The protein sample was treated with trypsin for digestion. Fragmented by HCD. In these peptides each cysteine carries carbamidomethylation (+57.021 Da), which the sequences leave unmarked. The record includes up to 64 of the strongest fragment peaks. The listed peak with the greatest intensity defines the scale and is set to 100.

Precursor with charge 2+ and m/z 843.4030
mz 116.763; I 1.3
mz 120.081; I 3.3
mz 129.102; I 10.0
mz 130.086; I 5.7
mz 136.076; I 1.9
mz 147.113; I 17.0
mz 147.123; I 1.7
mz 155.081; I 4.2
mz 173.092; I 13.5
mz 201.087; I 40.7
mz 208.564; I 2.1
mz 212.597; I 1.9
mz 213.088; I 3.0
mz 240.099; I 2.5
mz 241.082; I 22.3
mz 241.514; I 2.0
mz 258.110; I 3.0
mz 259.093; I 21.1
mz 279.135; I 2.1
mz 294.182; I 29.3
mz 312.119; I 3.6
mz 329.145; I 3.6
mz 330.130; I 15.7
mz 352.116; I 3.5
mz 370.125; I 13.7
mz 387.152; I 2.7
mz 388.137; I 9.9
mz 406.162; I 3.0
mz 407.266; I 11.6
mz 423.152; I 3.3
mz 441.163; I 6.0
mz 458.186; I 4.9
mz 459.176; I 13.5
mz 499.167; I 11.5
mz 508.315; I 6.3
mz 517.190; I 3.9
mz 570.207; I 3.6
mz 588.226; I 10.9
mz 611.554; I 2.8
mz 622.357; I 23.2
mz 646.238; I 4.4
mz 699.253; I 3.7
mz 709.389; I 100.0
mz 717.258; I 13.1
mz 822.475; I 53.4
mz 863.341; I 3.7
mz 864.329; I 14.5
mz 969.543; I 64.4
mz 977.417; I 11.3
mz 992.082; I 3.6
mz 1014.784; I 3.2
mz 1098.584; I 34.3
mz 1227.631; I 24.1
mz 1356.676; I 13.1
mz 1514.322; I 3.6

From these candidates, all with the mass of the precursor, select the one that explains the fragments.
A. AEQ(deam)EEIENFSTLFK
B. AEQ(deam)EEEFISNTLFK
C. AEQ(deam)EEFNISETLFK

The answer is B, AEQ(deam)EEEFISNTLFK. b and y ions matched: 11 for A, 17 for B and 11 for C.

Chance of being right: 0.99
Fragment assignments: imm. F at 120.08, y1-H2O at 129.10, y1-NH3 at 130.09, y1 at 147.11, a2 at 173.09, b2 at 201.09, internal EQ(deam)-H2O at 241.08, internal EQ(deam) at 259.09, y2 at 294.18, b3-H2O at 312.12, b3 at 330.13, internal EQ(deam)E-H2O at 370.13, internal EQ(deam)E at 388.14, internal EEF at 406.16, y3 at 407.27, b4-H2O at 441.16, b4 at 459.18, y4 at 508.32, b5-H2O at 570.21, y5 at 622.36, b6-H2O at 699.25, y6 at 709.39, b6 at 717.26, y7 at 822.48, b7 at 864.33, y8 at 969.54, b8 at 977.42, y9 at 1098.58, y10 at 1227.63, y11 at 1356.68